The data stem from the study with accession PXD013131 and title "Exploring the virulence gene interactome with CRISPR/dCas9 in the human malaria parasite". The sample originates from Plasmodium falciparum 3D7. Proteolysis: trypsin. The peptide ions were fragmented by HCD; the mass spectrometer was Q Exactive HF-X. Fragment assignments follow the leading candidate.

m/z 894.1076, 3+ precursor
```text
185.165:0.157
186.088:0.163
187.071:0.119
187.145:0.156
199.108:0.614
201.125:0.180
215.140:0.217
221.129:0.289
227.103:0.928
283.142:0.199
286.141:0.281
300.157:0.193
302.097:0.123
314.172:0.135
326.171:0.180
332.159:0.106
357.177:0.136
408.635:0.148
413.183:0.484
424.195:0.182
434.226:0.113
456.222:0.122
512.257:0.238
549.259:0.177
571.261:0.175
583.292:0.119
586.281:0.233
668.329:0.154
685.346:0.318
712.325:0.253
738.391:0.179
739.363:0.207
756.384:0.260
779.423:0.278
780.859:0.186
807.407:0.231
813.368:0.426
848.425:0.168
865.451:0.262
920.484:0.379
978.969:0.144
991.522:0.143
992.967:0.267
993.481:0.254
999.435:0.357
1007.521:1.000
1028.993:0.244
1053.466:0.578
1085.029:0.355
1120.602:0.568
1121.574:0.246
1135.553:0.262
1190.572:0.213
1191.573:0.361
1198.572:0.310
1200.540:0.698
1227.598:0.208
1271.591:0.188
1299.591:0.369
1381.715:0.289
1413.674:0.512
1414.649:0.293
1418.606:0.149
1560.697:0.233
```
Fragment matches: 300.157 (b_3), 780.859 (b_13^2), 920.484 (y_8), 1007.521 (y_9), 1053.466 (b_9), 1120.602 (y_10), 1200.540 (b_10), 1299.591 (b_11), 1381.715 (y_12), 1560.697 (b_13)
Shortlist:
* AVEYFRGDDFVNFLSTNGEMLKK - 90%
Mods: none | Elemental formula: C121H182N30O37S | Calculated monoisotopic mass: 2679.3003 Da | Error: +0.3 ppm | Intensity explained: 25% | Bond coverage: 7 of 22 | From protein: Translocation protein SEC62 (PF3D7_1438100, Q8IL86) | Organism: Plasmodium falciparum | Measured neutral mass: 2679.301 Da